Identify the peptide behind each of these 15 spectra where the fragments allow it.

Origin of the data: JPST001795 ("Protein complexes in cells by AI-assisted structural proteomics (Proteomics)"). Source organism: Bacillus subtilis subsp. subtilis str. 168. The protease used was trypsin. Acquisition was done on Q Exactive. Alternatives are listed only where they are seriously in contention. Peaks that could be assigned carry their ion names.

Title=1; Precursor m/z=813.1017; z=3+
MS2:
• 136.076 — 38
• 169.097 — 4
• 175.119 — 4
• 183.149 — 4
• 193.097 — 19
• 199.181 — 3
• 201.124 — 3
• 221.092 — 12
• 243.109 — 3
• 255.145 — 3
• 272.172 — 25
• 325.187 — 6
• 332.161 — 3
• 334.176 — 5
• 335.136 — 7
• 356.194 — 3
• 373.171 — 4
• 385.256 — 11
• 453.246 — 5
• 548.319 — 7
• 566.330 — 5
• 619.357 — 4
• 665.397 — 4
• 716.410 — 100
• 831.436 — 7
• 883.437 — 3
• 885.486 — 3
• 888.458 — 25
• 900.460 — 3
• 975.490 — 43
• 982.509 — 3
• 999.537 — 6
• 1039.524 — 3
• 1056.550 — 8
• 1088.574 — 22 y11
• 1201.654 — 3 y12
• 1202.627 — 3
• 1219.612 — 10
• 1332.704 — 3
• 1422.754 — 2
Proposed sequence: NLFNTLTQGFVLGAANADKVTNK with an M+1 precursor
Confidence: 60%
Other contenders: -

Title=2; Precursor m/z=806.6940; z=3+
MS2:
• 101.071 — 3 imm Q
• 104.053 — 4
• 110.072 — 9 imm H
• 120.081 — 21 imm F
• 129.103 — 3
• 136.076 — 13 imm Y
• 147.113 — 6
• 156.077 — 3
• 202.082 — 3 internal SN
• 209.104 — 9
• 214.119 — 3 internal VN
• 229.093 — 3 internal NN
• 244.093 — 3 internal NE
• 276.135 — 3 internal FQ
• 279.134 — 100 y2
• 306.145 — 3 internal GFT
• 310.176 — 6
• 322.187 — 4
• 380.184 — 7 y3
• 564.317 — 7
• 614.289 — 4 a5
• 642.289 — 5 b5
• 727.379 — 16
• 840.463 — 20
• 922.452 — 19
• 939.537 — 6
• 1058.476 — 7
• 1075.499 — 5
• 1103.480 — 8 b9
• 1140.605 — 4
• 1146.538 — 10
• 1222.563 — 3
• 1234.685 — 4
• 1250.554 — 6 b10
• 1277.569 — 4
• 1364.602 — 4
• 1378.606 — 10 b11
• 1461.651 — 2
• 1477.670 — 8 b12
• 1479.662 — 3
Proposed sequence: LDEFHPSNYFQVNNEGFTPY
Confidence: 90%
Other contenders: -
PTMs: none
Precursor mass error: +0.1 ppm
Cleavages seen: 7 of 19
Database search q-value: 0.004
Protein: Protein DltD (dltD, P39578)
Position in protein: 75-94

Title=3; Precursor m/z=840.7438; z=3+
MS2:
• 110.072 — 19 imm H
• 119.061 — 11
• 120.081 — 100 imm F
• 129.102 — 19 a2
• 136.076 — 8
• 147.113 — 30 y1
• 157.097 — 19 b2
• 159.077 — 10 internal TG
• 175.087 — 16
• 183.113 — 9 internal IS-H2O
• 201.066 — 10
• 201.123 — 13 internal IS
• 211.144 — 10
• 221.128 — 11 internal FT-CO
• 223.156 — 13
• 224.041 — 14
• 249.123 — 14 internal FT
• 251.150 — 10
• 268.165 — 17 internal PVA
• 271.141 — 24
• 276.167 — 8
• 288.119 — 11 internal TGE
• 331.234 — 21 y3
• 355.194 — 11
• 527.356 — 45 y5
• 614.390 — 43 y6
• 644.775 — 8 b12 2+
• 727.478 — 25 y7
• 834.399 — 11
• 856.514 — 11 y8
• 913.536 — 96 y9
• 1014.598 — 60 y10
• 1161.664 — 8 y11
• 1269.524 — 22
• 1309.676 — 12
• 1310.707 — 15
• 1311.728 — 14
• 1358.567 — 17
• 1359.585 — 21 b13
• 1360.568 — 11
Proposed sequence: VGAQN[Deamidated]MHFEESGAFTGEISPVALK
Confidence: 55%
Other contenders: VGAQNMHFEESGAFTGEISPVALK with an M+1 precursor (25%); VGAQ[Deamidated]NMHFEESGAFTGEISPVALK (5%)
Protein: Triosephosphate isomerase (tpiA, P27876)
Position in protein: 61-84

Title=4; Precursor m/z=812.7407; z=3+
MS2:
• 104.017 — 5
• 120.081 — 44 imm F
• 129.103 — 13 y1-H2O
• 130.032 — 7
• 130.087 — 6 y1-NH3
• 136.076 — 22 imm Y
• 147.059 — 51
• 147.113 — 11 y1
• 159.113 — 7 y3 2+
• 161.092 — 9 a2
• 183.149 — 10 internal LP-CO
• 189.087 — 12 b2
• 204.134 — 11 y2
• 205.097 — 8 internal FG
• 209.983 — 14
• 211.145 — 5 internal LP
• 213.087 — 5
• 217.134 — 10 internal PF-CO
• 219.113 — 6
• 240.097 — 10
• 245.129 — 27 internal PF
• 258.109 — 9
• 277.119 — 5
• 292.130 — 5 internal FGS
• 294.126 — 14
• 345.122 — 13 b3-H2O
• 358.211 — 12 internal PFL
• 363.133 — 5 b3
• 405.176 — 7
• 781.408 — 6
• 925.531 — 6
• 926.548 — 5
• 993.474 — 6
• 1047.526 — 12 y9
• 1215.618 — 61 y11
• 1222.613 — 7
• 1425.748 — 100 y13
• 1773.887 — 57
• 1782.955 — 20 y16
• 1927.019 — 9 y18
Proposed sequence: STC[+71.0371]FGSPFLPLPAHVYAEMLGK
Confidence: 90%
Other contenders: -
Protein: Phosphoenolpyruvate carboxykinase (ATP) (pckA, P54418)
Position in protein: 391-412

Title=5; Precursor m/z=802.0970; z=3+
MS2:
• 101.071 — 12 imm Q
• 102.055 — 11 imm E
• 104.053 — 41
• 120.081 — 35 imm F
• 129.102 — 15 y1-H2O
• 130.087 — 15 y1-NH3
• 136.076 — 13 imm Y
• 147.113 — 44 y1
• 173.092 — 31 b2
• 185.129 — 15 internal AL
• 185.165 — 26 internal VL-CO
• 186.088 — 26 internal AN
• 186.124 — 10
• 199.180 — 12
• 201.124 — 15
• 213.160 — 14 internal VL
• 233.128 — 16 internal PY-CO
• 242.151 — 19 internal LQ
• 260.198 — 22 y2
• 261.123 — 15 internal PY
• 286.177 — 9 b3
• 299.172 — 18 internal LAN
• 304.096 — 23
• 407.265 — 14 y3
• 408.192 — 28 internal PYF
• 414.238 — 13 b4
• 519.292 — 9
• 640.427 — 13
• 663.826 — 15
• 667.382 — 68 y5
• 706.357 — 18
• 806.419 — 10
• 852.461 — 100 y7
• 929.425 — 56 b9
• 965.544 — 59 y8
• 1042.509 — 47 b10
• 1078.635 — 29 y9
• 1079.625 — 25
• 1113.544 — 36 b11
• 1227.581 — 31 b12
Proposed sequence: TALQN[Deamidated]GDVELANVLLGQPYFIK
Confidence: 90%
Other contenders: -
PTMs: deamidation on N5
Precursor mass error: +0.2 ppm
Cleavages seen: 14 of 21
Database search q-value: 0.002
Protein: Bifunctional riboflavin kinase/FMN adenylyltransferase (ribC, P54575)
Position in protein: 172-193

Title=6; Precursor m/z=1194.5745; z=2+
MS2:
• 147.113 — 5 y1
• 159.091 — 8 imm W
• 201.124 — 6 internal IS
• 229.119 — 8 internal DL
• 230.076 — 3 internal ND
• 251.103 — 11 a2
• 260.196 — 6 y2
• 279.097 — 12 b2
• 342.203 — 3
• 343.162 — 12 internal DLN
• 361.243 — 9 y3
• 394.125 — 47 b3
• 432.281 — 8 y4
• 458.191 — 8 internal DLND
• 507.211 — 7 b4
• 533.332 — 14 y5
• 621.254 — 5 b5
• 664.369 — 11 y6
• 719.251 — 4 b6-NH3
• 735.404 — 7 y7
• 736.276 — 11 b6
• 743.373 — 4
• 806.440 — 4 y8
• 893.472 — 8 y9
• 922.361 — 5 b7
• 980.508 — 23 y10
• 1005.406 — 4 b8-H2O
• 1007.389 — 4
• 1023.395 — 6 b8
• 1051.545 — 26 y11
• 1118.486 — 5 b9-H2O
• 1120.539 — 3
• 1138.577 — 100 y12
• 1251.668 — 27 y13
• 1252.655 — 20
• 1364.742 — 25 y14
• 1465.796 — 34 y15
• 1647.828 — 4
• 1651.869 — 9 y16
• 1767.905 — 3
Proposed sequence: DYDLNDWTLISASSAAMTATLK with an M+1 precursor
Confidence: 99%
Other contenders: -
PTMs: none
Cleavages seen: 20 of 21
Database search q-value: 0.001
Protein: Glycine betaine-binding protein OpuAC (opuAC, P46922)
Position in protein: 58-79

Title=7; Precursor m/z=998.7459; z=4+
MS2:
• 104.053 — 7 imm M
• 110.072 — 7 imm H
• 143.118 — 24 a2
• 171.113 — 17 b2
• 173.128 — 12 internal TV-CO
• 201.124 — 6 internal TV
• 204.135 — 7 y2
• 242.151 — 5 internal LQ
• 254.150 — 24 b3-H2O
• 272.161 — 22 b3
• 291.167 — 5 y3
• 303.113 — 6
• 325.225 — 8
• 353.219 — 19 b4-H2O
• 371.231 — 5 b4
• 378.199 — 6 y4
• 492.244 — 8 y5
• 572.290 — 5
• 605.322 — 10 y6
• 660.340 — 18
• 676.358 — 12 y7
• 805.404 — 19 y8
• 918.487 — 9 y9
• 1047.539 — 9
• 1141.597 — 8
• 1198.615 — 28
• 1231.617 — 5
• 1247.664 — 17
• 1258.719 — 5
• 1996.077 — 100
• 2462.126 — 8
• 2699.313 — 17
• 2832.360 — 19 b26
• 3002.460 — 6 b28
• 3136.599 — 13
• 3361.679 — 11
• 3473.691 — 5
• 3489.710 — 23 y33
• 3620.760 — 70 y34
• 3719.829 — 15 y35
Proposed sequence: GLTVMENLLQGHPDIQAVFAHNDEMALGALEAINSSGK with an M+1 precursor
Confidence: 25%
Other contenders: GLTVMENLLQGHPDIQAVFAHN[Deamidated]DEMALGALEAINSSGK (15%); GLTVMEN[Deamidated]LLQGHPDIQAVFAHNDEMALGALEAINSSGK (15%)

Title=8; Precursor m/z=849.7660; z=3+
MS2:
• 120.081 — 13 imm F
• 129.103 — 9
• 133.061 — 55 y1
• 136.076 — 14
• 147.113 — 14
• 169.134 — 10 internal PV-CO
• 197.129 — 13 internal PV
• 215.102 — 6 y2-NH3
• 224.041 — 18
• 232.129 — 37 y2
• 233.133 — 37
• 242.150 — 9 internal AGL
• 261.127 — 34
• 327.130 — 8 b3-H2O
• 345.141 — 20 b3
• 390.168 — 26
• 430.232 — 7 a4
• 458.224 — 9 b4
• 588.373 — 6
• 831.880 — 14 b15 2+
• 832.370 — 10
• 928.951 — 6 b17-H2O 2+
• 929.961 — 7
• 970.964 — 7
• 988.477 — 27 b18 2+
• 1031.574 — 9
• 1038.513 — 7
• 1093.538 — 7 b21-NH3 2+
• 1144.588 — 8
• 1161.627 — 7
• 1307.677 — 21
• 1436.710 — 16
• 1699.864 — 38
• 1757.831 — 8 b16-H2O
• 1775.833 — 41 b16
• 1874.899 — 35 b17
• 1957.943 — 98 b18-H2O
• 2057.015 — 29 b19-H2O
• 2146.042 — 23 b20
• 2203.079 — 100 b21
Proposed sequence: ETNIPVFHDDQHGTAIVTVAGLVN
Confidence: 90%
Other contenders: -
PTMs: none
Precursor mass error: -0.1 ppm
Cleavages seen: 10 of 23
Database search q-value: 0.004
Protein: Bifunctional malic/malolactic enzyme (ytsJ, O34962)
Position in protein: 150-173

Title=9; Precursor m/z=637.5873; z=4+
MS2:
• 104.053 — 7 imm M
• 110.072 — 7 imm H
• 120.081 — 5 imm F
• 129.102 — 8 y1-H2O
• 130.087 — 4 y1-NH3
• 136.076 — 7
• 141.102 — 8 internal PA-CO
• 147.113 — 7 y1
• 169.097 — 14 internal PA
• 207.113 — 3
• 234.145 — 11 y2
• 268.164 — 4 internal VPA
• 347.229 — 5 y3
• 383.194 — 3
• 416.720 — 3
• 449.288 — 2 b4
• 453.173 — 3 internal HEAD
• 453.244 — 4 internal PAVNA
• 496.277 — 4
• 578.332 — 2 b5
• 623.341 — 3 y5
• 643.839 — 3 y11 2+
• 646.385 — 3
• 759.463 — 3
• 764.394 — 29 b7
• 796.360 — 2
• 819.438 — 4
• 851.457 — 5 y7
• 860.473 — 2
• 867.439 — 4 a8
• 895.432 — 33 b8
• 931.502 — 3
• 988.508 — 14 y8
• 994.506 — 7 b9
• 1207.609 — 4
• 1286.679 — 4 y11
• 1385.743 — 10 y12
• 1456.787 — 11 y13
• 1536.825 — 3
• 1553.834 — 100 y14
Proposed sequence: VLVHEADMVPAVNALHEVFELSK
Confidence: 99%
Other contenders: -
PTMs: none
Precursor mass error: -0.1 ppm
Cleavages seen: 14 of 22
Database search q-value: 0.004

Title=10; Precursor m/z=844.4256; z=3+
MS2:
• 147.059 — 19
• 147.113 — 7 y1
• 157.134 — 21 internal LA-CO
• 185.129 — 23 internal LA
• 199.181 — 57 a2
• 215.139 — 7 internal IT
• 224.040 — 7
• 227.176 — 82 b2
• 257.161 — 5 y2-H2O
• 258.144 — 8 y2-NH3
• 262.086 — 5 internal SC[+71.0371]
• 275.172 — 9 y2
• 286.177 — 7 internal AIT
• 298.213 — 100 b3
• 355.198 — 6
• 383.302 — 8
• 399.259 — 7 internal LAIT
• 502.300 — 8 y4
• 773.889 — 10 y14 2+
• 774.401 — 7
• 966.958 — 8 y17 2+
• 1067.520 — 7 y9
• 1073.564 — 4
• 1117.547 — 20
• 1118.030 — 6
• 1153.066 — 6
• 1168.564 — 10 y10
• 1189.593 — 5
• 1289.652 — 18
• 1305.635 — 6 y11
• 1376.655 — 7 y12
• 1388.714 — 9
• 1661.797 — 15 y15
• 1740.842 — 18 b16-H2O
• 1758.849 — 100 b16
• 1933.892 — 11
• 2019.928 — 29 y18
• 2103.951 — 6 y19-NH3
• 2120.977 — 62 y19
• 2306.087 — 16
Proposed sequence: LLAITSC[+71.0371]PN[+0.9840]GIAHTYMAAENLQK
Confidence: 90%
Other contenders: -
Protein: PTS system mannose-specific EIIBCA component (manP, O31645)
Position in protein: 3-25

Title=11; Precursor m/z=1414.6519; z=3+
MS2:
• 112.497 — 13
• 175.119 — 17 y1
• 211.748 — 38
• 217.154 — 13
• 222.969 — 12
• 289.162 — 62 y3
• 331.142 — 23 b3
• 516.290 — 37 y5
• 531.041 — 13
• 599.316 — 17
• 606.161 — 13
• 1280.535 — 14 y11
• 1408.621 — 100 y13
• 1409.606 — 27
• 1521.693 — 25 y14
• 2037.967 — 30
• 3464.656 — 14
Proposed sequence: MAQISEQMVDEKVEC[+71.0371]VEETGAEVLIGADC[+71.0371]GC[+71.0371]LMNIGGR with an M+1 precursor
Confidence: 60%
Other contenders: -

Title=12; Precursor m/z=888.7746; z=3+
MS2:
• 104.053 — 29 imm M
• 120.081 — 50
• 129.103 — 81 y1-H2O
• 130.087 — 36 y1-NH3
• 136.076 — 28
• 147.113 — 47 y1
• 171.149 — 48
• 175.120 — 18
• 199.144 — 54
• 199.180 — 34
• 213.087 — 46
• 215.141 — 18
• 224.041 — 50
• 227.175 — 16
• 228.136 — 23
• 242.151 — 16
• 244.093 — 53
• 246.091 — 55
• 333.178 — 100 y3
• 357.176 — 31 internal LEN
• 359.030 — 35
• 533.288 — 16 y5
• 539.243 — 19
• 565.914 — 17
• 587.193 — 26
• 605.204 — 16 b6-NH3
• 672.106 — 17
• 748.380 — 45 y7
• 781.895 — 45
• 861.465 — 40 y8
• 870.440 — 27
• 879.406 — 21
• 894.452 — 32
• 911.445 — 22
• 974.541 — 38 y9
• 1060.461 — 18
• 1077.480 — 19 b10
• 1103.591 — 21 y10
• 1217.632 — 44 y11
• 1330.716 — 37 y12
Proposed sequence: QMM[Oxidation]GSALENVQQLNEIINTSIGEK with an M+1 precursor
Confidence: 50%
Other contenders: QM[Oxidation]MGSALENVQQLNEIINTSIGEK with an M+1 precursor (40%)
Localization is not certain.
Protein: Methyl-accepting chemotaxis protein McpA (mcpA, P39214)
Position in protein: 47-70

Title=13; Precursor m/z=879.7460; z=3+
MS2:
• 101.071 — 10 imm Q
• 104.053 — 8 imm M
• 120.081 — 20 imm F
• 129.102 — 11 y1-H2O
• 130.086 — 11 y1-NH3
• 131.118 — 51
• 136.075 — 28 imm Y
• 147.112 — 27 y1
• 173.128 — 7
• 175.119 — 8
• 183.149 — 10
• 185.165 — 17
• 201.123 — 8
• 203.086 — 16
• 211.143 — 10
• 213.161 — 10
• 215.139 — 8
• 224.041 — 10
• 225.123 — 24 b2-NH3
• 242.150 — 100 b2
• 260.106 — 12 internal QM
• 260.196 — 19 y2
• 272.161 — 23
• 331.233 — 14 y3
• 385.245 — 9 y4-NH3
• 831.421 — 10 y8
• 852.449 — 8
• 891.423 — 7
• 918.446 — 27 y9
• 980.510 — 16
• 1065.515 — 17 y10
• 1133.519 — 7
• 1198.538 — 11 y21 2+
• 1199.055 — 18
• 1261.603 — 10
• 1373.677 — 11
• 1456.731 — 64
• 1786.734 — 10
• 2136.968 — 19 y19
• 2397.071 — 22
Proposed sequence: LQMQGMNLELYTQFSGQDEAALK with a sodium ion in place of a proton (+21.982 Da) (unlocalised)
Confidence: 40%
Other contenders: -

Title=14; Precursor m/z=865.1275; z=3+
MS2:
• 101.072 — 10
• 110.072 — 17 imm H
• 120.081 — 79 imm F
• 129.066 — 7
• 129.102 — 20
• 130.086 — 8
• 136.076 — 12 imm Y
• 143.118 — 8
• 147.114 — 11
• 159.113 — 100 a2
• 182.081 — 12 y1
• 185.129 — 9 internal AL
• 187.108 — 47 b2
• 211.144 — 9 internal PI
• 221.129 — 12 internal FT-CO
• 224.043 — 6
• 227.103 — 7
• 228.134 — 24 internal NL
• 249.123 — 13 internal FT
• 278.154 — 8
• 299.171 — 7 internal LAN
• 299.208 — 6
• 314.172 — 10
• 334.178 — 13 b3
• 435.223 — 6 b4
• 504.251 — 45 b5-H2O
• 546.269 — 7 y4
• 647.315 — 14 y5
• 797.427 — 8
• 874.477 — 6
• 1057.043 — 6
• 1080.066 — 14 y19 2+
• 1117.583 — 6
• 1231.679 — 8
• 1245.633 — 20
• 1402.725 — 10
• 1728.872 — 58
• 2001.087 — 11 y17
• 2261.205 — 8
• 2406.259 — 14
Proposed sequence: SVFTSALANETNKPIFLITHNLY
Confidence: 90%
Other contenders: -
PTMs: none
Precursor mass error: +0.7 ppm
Cleavages seen: 7 of 22
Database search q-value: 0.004
Protein: Transcription-repair-coupling factor (mfd, P37474)
Position in protein: 39-61

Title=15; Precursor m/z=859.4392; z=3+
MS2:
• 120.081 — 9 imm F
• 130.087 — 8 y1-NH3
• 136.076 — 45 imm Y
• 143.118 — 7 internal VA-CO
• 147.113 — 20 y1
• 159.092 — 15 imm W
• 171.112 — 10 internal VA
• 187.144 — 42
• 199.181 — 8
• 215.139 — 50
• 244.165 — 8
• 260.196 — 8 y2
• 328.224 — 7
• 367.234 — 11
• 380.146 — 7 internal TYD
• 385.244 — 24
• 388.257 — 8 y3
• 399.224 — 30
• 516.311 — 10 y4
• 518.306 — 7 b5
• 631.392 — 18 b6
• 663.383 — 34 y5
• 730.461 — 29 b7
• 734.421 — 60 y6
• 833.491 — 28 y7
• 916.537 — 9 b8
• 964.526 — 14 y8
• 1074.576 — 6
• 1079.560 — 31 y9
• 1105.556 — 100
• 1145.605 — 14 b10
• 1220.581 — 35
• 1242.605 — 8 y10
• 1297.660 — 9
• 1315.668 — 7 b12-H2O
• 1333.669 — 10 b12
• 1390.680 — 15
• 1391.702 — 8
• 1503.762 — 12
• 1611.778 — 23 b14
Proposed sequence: APIVHIVWNDSTYDMVAFQQLK with an M+1 precursor
Confidence: 99%
Other contenders: -
PTMs: none
Cleavages seen: 15 of 21
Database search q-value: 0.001
Protein: Acetolactate synthase (alsS, Q04789)
Position in protein: 468-489